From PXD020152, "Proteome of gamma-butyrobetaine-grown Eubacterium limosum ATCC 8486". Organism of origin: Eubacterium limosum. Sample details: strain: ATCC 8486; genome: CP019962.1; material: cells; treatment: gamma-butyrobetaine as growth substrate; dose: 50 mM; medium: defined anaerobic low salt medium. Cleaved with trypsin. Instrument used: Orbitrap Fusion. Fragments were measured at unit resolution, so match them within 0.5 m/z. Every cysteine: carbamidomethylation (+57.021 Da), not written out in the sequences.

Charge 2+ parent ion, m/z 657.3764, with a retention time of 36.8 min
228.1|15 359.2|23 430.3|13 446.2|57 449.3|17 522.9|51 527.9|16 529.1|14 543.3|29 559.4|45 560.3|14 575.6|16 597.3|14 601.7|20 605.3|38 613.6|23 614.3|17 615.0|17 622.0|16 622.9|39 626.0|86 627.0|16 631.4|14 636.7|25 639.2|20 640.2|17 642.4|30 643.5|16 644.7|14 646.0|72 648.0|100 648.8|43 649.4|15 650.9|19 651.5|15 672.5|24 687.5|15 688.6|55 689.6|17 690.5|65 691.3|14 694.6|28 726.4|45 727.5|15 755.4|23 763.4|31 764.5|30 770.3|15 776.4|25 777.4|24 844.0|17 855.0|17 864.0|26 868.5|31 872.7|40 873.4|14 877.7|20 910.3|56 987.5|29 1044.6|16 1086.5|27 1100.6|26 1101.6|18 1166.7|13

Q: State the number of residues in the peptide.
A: The peptide is 12 residues long.

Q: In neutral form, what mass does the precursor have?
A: Neutral mass = 2 × (m/z − 1.00728) = 1312.738 Da.

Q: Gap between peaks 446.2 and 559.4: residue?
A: The gap is 113.2, which matches leucine or isoleucine (L/I), residue mass 113.1.

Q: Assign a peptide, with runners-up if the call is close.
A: INVDEAILSALR (confidence 0.99)

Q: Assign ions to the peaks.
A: b2+ 228.1, y3+ 359.2, y4+ 446.2, a5+ 543.3, y5+ 559.4, y5+ M+1 560.3, b6+ 642.4, b6+ M+1 643.5, p-H2O++ 648.0, y6+ 672.5, b7+ 755.4, b8+ 868.5, y8+ 872.7, y9+ 987.5, y10+ 1086.5

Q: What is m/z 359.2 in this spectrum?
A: m/z 359.2 = y3+; the last 3 residues (ALR), charge 1+.

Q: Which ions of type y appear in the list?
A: y3, y4, y5, y6, y8, y9 and y10.